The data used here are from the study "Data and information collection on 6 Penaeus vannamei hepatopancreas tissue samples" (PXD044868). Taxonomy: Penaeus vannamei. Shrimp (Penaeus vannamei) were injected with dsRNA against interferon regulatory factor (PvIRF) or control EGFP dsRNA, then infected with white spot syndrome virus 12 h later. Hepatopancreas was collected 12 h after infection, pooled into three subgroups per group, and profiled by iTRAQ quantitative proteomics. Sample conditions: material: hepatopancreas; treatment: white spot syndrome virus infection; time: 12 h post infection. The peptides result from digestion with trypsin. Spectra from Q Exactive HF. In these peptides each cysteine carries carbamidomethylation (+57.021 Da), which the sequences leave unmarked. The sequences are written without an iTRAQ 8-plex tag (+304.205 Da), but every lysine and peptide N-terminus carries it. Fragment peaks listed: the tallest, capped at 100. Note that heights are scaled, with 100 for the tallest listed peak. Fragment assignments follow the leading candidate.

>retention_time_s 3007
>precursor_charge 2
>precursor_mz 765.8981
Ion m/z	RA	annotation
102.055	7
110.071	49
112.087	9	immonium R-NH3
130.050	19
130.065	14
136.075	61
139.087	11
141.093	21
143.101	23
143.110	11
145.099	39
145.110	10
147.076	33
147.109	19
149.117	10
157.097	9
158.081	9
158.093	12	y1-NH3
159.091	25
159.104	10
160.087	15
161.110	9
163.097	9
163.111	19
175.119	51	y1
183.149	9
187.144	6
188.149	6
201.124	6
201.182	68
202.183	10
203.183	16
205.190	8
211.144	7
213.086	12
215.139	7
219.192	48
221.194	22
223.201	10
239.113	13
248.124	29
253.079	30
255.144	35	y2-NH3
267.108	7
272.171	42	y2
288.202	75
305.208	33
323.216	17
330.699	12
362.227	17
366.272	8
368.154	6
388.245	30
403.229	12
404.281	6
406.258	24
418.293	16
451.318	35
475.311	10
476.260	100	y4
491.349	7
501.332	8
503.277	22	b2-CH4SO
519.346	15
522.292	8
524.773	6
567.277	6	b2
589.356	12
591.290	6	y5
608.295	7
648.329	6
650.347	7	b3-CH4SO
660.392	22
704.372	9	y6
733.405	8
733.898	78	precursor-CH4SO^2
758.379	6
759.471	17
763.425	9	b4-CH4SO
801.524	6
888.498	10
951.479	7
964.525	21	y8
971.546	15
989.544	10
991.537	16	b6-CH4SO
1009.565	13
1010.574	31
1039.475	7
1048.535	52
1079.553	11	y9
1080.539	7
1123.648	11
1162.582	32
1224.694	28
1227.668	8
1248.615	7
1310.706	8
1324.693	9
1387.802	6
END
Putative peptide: M(+15.99)DFLIDGFPR (confidence 0.99)
Modifications: oxidation on M1
Molecular formula: C63[13C]7H107N16[15N]O19S
Mass error: -2.5 ppm
Explained intensity: 23%
Order taken from the database: F3-L4, G7-F8